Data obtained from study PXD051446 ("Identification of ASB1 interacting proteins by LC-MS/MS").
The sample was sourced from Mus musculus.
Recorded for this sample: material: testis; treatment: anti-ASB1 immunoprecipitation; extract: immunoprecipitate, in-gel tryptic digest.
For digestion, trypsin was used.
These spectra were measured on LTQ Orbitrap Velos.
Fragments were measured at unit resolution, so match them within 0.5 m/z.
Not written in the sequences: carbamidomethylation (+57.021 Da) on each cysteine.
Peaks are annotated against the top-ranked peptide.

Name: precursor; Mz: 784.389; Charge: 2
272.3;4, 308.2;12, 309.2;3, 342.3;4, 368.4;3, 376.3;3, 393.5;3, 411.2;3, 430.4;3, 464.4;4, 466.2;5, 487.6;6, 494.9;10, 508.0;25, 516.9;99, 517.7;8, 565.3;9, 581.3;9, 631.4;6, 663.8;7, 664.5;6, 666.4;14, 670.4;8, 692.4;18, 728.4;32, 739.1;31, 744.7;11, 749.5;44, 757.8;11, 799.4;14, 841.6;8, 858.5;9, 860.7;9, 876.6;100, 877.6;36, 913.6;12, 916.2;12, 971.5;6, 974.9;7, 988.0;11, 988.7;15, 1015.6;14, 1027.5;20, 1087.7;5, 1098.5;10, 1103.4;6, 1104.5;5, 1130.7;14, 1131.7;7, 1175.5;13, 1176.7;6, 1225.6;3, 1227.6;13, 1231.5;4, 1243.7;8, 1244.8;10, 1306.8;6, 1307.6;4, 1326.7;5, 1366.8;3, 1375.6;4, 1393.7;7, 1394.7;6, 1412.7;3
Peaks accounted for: {"y4": 464.4, "y5 +T": 565.3, "y6 +T": 666.4, "y8 +PL": 876.6, "y9++ +R": 516.9, "b2 +FC": 308.2, "b5 +LDR": 692.4, "b11": 1306.8, "b12 +S": 1393.7, "y8-H2O": 858.5, "y9-NH3": 1015.6, "y9-H2O++": 508.0, "y10-NH3": 1130.7, "y11-NH3": 1243.7, "b9-NH3": 1087.7, "a5": 664.5, "y8 iso1": 877.6, "y10-NH3 iso1": 1131.7, "b12 iso1": 1394.7}
Shortlist: {"FCLDRPLTTAMSR": 0.99}
Formula: C66H110N20O20S2; Theoretical neutral mass: 1566.7647 Da; Source protein: Splicing factor proline/glutamine rich (polypyrimidine tract binding protein associated) (Sfpq, A0A991ENV6); Protein's organism: Mus musculus